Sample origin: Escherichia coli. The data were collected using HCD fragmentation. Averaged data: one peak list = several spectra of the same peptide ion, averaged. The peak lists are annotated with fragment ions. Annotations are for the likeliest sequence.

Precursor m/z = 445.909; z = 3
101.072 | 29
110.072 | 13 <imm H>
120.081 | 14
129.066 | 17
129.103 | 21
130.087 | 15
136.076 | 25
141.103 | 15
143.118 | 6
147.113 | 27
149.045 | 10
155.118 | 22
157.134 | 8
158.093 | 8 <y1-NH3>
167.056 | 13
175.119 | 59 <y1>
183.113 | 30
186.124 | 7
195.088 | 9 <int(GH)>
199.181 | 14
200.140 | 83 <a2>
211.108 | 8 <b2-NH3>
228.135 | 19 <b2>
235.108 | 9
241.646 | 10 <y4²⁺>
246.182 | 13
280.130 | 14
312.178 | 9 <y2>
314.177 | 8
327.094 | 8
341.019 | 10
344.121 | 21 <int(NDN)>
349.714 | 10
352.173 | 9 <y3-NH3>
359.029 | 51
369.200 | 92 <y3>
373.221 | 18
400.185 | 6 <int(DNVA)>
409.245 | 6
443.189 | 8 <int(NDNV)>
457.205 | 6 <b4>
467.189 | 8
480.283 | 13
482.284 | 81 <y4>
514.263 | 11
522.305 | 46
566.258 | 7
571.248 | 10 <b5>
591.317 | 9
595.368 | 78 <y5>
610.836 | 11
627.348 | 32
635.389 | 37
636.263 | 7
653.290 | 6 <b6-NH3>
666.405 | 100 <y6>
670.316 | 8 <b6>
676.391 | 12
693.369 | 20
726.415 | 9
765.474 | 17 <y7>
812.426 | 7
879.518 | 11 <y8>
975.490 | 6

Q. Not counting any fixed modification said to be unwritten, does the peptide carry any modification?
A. No, nothing to report.

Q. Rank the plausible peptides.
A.
1. NLNDNVALIGHR [high, 99%]

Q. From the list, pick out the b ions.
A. b2, b4, b5 and b6.

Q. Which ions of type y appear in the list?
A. y1, y2, y3, y4, y5, y6, y7 and y8.

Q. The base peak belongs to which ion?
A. It is y6 at m/z 666.405: the last 6 residues (ALIGHR), charge 1+.

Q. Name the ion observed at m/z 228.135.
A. At m/z 228.135 the ion is b2, which denotes the first 2 residues (NL), charge 1+.